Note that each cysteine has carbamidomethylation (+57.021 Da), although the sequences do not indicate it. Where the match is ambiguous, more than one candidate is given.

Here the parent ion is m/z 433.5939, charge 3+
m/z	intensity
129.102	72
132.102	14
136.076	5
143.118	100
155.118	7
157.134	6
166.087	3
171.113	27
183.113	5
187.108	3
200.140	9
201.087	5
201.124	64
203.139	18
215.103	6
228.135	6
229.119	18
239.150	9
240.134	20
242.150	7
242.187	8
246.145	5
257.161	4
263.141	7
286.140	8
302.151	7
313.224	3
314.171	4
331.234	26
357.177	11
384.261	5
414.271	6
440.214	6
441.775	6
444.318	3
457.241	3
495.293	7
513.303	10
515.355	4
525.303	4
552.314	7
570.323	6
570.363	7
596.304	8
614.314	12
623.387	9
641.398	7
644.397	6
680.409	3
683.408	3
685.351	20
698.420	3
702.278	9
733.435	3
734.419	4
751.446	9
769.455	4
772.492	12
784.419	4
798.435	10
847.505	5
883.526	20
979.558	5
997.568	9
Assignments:
- 132.10: y1
- 203.14: y2
- 331.23: y3
- 444.32: y4
- 515.36: y5
- 644.40: y6
- 772.49: y7
- 171.11: b2
- 286.14: b3
- 784.42: b7
- 313.22: y3-H2O
- 883.53: y8-NH3
- 441.78: y8-H2O²⁺
- 143.12: a2
- 314.17: internal-EAI
- 357.18: internal-DLQ
- 384.26: internal-AIKA
- 457.24: internal-QKEA
Suggested sequence: AVDLQKEAIKAL
ID confidence: secure, 99%
Mass error: -0.5 ppm
From protein: Probable 3-ketoacyl-CoA thiolase (hadb-1, P34255)
Location: 48-59
Species: Caenorhabditis elegans
Measured neutral mass: 1297.760 Da

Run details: Source species: Caenorhabditis elegans. Recorded for this sample: strain: syp-4::ha(ie29); gfp::cosa-1(meIs8); genotype: HA-tagged SYP-4, GFP-tagged COSA-1; material: meiotic nuclei from germline; time: young adult (48 hours after L1); medium: peptone-enriched nematode growth medium with E. coli OP50; treatment: bait: anti-HA antibody (SYP-4::HA); extract: anti-HA immunoprecipitation, in-gel digestion. The digestion used chymotrypsin.